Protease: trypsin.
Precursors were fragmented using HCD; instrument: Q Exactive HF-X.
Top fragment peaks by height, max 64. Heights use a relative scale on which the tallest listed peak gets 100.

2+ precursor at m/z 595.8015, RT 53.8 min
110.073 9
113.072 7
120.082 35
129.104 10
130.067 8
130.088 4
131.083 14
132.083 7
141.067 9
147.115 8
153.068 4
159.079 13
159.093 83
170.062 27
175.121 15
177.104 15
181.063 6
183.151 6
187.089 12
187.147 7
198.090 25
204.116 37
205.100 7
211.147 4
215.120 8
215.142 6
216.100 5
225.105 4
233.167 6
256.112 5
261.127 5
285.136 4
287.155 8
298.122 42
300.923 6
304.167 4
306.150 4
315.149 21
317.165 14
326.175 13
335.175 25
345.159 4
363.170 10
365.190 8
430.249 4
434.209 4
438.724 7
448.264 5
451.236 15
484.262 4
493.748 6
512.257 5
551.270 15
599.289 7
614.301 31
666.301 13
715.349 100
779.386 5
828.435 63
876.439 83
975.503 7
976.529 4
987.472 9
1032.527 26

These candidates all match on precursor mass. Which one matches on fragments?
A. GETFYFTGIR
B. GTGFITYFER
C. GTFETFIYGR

B, GTGFITYFER. In terms of matched b and y ions, the counts are 1 for A, 11 for B and 4 for C.

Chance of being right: 0.99
Peaks accounted for: 175.121 -> y_1 | 304.167 -> y_2 | 451.236 -> y_3 | 614.301 -> y_4 | 715.349 -> y_5 | 828.435 -> y_6 | 975.503 -> y_7 | 1032.527 -> y_8 | 159.079 -> b_2 | 216.100 -> b_3 | 363.170 -> b_4 | 434.209 -> y_3-NH3 | 141.067 -> b_2-H2O | 198.090 -> b_3-H2O | 345.159 -> b_4-H2O | 131.083 -> a_2 | 335.175 -> a_4 | 306.150 -> TGF internal | 120.082 -> immonium F
Another precursor seems to contribute: WQPIDWSMK, charge 2, m/z 595.79; its peaks: 147.115 -> y_1 | 315.149 -> b_2 | 365.190 -> y_3 | 551.270 -> y_4 | 666.301 -> y_5 | 779.386 -> y_6 | 876.439 -> y_7